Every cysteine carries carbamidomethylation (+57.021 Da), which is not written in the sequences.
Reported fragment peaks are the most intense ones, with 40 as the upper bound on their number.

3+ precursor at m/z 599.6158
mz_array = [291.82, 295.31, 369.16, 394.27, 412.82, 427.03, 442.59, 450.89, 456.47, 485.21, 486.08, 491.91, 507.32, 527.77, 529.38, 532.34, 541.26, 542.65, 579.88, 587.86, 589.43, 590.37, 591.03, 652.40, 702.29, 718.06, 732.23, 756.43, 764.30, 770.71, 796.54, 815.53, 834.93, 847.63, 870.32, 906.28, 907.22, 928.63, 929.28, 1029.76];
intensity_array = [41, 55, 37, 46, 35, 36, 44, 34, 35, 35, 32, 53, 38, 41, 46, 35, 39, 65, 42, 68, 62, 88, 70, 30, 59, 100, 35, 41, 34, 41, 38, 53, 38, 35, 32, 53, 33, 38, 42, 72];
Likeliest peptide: DKEDDVLLLS[Phospho]PTESR (90%)
Molecular formula: C72H122N19O32P; Monoisotopic mass: 1795.8241 Da; Bond coverage: 4 of 14; Observed mass: 1795.826 Da; Order not shown by the fragments: D1-L7, P11-R15
Explained peaks: 589.43 = y5; 756.43 = y6; 491.91 = y8++; 815.53 = b7; 928.63 = b8

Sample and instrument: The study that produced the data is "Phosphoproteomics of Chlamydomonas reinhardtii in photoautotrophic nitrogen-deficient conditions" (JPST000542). Conditions of this sample: organism: Chlamydomonas reinhardtii; material: cells; genotype: wild type; medium: photoautotrophic, nitrogen-deficient, air with 5% CO2. The proteins were cleaved with trypsin. Data were collected on LTQ Orbitrap. The fragment scans are low resolution (about ±0.5 m/z).